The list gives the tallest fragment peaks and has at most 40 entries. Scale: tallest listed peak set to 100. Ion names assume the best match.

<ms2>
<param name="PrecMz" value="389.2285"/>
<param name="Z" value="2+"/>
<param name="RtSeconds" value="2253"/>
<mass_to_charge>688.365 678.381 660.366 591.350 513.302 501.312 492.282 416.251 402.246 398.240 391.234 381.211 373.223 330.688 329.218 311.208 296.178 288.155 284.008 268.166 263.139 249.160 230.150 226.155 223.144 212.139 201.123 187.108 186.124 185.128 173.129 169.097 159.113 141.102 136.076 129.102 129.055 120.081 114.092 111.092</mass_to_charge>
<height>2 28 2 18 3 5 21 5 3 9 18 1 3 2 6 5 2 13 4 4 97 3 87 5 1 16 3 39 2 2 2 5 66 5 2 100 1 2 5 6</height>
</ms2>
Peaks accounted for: 263.139 y_2 +PF, 391.234 y_3 +K, 492.282 y_4 +T, 591.350 y_5 +V, 296.178 y_5^2, 678.381 y_6 +S, 187.108 b_2 +VS, 373.223 y_3-18, 660.366 y_6-18, 330.688 y_6-18^2, 169.097 b_2-18, 268.166 b_3-18, 249.160 b_5-18^2, 159.113 a_2, 173.129 int(VT-28), 201.123 int(VT), 212.139 int(TK-18), 226.155 int(KP), 230.150 int(TK), 288.155 int(SVT), 311.208 int(VTK-18), 329.218 int(VTK), 416.251 int(SVTK), 120.081 immonium F
Call: VSVTKPF
Reliability: 99%
Mods: none
Elemental formula: C37H60N8O10
Theoretical neutral mass: 776.4432 Da
Mass error: -1.0 ppm
Backbone bonds with an ion: 5 of 6
Protein: Kit ligand (KITLG, P21583)
Protein positions: 177-183
Observed mass: 776.442 Da

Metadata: The sample comes from Homo sapiens. Frag. method: HCD.